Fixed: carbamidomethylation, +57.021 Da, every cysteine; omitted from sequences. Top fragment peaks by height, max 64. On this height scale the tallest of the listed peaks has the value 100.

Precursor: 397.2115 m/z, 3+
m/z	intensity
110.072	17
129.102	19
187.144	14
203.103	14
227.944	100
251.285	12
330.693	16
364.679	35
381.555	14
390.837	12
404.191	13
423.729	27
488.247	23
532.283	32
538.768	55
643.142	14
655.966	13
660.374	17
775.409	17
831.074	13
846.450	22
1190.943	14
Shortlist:
  ITEADKKNDR (prob. 99%)
Modified residues: none
Molecular formula: C48H84N16O19
Error: +2.4 ppm
Bond coverage: 7 of 9
Observed mass: 1188.613 Da
Marked peaks:
110.072	17	unassigned
129.102	19	unassigned
187.144	14	a2
203.103	14	unassigned
227.944	100	unassigned
251.285	12	unassigned
330.693	16	y5^2
364.679	35	unassigned
381.555	14	unassigned
390.837	12	unassigned
404.191	13	y3
423.729	27	y7^2
488.247	23	y8^2
532.283	32	y4
538.768	55	y9^2
643.142	14	unassigned
655.966	13	unassigned
660.374	17	y5
775.409	17	y6
831.074	13	unassigned
846.450	22	y7
1190.943	14	unassigned

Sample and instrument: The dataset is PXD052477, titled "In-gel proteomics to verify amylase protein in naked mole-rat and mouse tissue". Species listed for the study: Mus musculus and Heterocephalus glaber. Experimental condition: extract: in-gel tryptic digest. Digestion of the proteins employed trypsin. MS2 spectra: HCD, acquired on Orbitrap Exploris 480.